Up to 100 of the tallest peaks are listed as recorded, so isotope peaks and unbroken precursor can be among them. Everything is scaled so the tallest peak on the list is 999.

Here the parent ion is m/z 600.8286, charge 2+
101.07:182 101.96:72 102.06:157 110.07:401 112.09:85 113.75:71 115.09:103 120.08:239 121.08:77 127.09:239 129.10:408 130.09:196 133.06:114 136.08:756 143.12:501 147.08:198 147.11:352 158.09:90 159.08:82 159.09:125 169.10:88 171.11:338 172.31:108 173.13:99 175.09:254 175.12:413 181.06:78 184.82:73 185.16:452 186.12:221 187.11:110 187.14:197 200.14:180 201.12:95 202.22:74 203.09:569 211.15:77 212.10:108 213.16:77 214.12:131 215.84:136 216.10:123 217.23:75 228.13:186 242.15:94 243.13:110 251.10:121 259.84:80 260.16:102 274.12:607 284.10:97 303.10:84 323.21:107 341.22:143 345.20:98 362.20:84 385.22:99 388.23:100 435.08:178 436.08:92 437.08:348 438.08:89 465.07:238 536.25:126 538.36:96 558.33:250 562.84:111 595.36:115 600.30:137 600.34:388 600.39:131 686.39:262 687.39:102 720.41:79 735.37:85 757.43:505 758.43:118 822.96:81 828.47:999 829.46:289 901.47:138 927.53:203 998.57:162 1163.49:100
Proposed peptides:
1. AMAVAAQGLAAAR | 0.99
Formula: C50H89N17O15S | Precursor mass error: -1.5 ppm | Intensity explained: 34% | Cleavages seen: 8 of 12 | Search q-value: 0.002 | From protein: NADH-quinone oxidoreductase subunit G (nuoG, P9WIV9) | Residues: 314-326 | Organism: Mycobacterium tuberculosis | Peptide ends: one end was not made by the enzyme | Residues the ladder does not order: A1-M2, G8-L9
Fragment annotation: 101.07 -> imm. Q | 112.09 -> imm. R-NH3 | 158.09 -> y1-NH3 | 175.09 -> a2 | 175.12 -> y1 | 203.09 -> b2 | 214.12 -> internal AAA | 242.15 -> internal AVA | 274.12 -> b3 | 388.23 -> y4 | 558.33 -> y6 | 686.39 -> y7 | 687.39 -> y7+i | 757.43 -> y8 | 758.43 -> y8+i | 828.47 -> y9 | 829.46 -> y9+i | 927.53 -> y10 | 998.57 -> y11

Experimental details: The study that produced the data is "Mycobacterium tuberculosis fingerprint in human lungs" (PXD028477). Species listed for the study: Homo sapiens and Mycobacterium tuberculosis H37Rv. Conditions of this sample: material: exhaled breath condensate; extract: total protein, trypsin digest. The peptides result from digestion with trypsin. Acquisition instrument: Q Exactive HF-X.